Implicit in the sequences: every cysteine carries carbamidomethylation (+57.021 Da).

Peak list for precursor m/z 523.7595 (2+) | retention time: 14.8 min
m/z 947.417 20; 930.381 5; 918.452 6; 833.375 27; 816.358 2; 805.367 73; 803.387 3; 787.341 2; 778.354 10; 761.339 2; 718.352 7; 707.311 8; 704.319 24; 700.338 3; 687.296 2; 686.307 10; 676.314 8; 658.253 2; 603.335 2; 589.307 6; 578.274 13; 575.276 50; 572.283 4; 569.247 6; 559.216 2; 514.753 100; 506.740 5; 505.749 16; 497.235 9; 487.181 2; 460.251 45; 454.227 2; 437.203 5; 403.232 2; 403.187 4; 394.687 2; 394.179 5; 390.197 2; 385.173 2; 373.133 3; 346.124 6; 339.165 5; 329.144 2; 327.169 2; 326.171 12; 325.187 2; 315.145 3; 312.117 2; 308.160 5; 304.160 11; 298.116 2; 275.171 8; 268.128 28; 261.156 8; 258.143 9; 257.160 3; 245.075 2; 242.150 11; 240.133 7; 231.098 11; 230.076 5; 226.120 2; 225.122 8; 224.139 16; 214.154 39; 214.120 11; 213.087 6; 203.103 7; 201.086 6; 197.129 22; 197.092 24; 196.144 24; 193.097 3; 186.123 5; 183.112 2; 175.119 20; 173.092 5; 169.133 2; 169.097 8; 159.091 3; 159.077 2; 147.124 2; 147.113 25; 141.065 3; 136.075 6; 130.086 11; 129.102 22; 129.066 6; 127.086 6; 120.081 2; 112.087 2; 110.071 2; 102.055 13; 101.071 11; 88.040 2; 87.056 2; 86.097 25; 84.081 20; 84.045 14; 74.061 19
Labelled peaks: 74.061 is imm(T), 84.045 is imm(E-H2O), 86.097 is imm(L/I), 88.040 is imm(D), 101.071 is a1, 102.055 is imm(E), 112.087 is imm(R-NH3), 175.119 is y1, 203.103 is internal TE-CO, 213.087 is internal TE-H2O, 214.154 is a2, 224.139 is b2-H2O, 225.122 is b2-NH3, 231.098 is internal TE, 242.150 is b2, 245.075 is internal ED, 304.160 is y2, 325.187 is b3-H2O, 326.171 is b3-NH3, 346.124 is internal TED, 394.179 is y7-H2O++, 403.187 is y7++, 403.232 is y3, 454.227 is b4-H2O, 460.251 is y4, 514.753 is parent-H2O++, 575.276 is y5, 686.307 is y6-H2O, 687.296 is y6-NH3, 704.319 is y6, 805.367 is y7, 918.452 is y8
Leading candidate: QLTEDGVER
Certainty: near certain
Alternatives: none found
PTMs: none
Elemental formula: C42H71N13O18
Calculated mass: 1045.5040 Da
Mass error: +0.4 ppm
Bond coverage: 8 of 8
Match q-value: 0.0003
Measured neutral mass: 1045.504 Da
Residues whose order the peaks leave open: none

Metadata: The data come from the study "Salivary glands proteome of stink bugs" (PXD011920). The protease used was trypsin. Data were collected on Q Exactive Plus.